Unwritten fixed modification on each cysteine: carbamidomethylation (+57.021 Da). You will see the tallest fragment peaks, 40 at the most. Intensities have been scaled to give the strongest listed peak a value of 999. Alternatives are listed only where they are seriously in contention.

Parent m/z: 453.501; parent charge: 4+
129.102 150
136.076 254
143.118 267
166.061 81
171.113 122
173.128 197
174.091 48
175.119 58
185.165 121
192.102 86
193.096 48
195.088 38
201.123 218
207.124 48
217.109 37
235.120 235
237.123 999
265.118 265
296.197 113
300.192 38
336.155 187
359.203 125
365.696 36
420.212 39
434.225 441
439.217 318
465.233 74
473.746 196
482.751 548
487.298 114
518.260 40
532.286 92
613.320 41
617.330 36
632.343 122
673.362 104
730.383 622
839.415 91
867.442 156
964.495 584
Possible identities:
1) TYAVISIVPHGGEKPSR (very strong, 99%)
Modified residues: none | Theoretical neutral mass: 1809.9737 Da | Explained intensity: 83% | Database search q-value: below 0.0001 | Neutral mass: 1809.975 Da | Order not shown by the fragments: T1-Y2, V4-I5, S6-I7, G12-E13, P15-S16
Annotated peaks:
- 136.076: imm Y
- 143.118: internal-AV-CO
- 171.113: internal-AV
- 173.128: internal-IS-CO
- 175.119: y1
- 195.088: internal-HG
- 201.123: internal-IS
- 207.124: internal-PH-CO
- 235.120: internal-PH
- 237.123: a2
- 265.118: b2
- 300.192: internal-VIS
- 336.155: b3
- 359.203: y3
- 365.696: y7(2+)
- 434.225: y8(2+)
- 473.746: y9-H2O(2+)
- 482.751: y9(2+)
- 487.298: y4
- 532.286: y10(2+)
- 617.330: b6-H2O
- 632.343: y12(2+)
- 673.362: y6
- 730.383: y7
- 867.442: y8
- 964.495: y9

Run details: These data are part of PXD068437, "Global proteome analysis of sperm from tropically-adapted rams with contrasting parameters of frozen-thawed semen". Source species: Ovis aries. Label-free shotgun proteomics of sperm from tropically adapted hair rams classified as high or low semen freezability based on the loss of post-thaw motility. Each ram contributed two pooled sperm samples, from odd- and even-numbered collection days, each run in technical duplicate. The aim was to find proteins linked to sperm cryotolerance. The sample was digested using trypsin. Tandem mass spectra were obtained on Q Exactive Plus.